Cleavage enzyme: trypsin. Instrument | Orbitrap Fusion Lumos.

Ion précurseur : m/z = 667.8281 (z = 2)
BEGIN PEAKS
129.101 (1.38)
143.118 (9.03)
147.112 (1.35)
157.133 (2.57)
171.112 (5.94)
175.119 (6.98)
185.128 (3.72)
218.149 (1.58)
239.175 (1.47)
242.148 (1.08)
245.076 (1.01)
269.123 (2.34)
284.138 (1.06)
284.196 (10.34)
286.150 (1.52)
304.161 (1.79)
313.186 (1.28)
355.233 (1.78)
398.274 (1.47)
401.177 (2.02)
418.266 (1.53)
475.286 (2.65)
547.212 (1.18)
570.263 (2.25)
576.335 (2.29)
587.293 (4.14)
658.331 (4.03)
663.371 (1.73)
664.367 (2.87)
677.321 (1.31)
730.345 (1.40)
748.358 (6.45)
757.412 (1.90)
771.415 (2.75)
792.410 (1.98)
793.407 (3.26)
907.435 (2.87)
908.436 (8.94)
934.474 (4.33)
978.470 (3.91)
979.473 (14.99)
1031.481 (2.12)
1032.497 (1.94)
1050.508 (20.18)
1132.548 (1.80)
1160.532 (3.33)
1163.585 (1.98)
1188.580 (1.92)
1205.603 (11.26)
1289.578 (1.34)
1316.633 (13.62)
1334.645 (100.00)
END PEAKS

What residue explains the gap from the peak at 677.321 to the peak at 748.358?
For a gap of 71.037, the match is alanine (A), with residue mass 71.037.

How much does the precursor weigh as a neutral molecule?
It comes to 1333.642 Da, via (m/z − 1.00728) × 2.

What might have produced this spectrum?
ERDYIAPWER
Posterior probability: 99%

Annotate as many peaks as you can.
175.12: y1; 269.12: b2-NH3; 286.15: b2; 304.16: y2; 401.18: b3; 547.21: b4-NH3; 570.26: y4-NH3; 587.29: y4; 658.33: y5; 677.32: b5; 730.35: b6-H2O; 748.36: b6; 771.42: y6; 934.47: y7; 1031.48: b8; 1160.53: b9; 1188.58: y9-NH3; 1205.60: y9; 1334.65: prec

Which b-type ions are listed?
b2, b3, b5, b6, b8 and b9.

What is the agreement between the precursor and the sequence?
From the calculated m/z, 667.8280, an error of +0.1 ppm follows.

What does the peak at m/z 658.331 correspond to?
m/z 658.331: y5, the last 5 residues (APWER), charge 1+.